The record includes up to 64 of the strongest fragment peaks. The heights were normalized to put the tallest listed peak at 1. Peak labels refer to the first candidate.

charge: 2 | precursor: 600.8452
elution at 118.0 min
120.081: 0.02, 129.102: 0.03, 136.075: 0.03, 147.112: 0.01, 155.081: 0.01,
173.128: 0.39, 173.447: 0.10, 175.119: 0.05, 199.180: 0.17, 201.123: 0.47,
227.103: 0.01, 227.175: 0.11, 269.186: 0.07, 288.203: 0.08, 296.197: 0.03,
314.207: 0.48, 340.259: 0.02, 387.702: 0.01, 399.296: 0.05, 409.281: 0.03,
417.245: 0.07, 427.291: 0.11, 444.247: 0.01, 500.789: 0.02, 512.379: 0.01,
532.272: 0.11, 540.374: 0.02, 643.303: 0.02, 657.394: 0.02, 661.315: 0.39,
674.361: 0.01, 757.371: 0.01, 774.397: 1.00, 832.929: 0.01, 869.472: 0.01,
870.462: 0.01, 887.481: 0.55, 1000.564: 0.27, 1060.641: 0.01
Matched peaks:
* 175.119 = y1+
* 288.203 = y2+
* 417.245 = y3+
* 532.272 = y4+
* 661.315 = y5+
* 774.397 = y6+
* 387.702 = y6++
* 887.481 = y7+
* 444.247 = y7++
* 1000.564 = y8+
* 500.789 = y8++
* 201.123 = b2+
* 314.207 = b3+
* 427.291 = b4+
* 540.374 = b5+
* 643.303 = y5-H2O+
* 757.371 = y6-NH3+
* 869.472 = y7-H2O+
* 870.462 = y7-NH3+
* 296.197 = b3-H2O+
* 409.281 = b4-H2O+
* 173.128 = a2+
* 399.296 = a4+
* 512.379 = a5+
* 199.180 = LL-CO internal
* 227.175 = LL internal
* 340.259 = LLI internal
Candidate sequences: {"SLLILEDELR": "near certain, 99%"}
PTMs: none; Theoretical neutral mass: 1199.6762 Da; From protein: Oxidoreductase NAD-binding domain protein (CLOSTASPAR_01802, C0CXS7); Species: [Clostridium] asparagiforme; Order not fixed by the main ion series: S1-L2

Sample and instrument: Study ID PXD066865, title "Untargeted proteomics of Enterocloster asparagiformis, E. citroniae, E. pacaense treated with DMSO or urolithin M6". Digestion was done with trypsin. MS instrument: Orbitrap Fusion.